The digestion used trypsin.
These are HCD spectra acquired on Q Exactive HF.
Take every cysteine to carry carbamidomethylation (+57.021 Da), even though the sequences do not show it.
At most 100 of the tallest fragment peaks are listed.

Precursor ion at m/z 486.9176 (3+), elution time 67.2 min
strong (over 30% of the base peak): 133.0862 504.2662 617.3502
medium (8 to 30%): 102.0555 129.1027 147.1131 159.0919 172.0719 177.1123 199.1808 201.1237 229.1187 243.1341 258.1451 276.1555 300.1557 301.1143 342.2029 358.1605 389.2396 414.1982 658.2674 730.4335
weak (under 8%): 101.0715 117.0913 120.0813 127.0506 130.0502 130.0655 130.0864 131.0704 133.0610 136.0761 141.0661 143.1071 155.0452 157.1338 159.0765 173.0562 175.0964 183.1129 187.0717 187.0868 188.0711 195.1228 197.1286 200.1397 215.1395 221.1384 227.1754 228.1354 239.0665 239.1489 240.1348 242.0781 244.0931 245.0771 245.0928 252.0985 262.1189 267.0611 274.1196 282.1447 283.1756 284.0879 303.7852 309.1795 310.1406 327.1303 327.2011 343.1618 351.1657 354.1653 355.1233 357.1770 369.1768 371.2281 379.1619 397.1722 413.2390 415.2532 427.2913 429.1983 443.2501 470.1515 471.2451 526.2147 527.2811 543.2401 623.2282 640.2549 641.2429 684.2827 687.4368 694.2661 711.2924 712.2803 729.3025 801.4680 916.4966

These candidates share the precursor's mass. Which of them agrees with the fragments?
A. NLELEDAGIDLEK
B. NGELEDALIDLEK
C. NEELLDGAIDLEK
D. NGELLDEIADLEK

The answer is B. Series b and y, matched ions: 9 for A, 16 for B, 8 for C and 9 for D.

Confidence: 99%
Fragment ions:
102.0555: imm(E)
129.1027: y1-H2O
130.0655: y2-NH3^2
130.0864: y1-NH3
147.1131: y1
155.0452: b2-NH3
159.0765: int. GE-CO
172.0719: b2
187.0717: int. GE
195.1228: y3^2
199.1808: int. LI-CO
201.1237: int. ID-CO
215.1395: int. EL-CO
227.1754: int. LI
229.1187: int. ID
243.1341: int. EL
245.0771: int. ED
258.1451: y2-H2O
276.1555: y2
282.1447: int. GEL-H2O
284.0879: b3-NH3
300.1557: int. GEL
301.1143: b3
309.1795: y5^2
342.2029: int. LID
358.1605: int. LED
371.2281: y3-H2O
389.2396: y3
397.1722: b4-NH3
413.2390: int. DALI
414.1982: b4
429.1983: int. GELE
471.2451: int. IDLE
504.2662: y4
526.2147: b5-NH3
543.2401: b5
617.3502: y5
640.2549: b6-H2O
641.2429: b6-NH3
658.2674: b6
711.2924: b7-H2O
712.2803: b7-NH3
729.3025: b7
730.4335: y6
801.4680: y7
916.4966: y8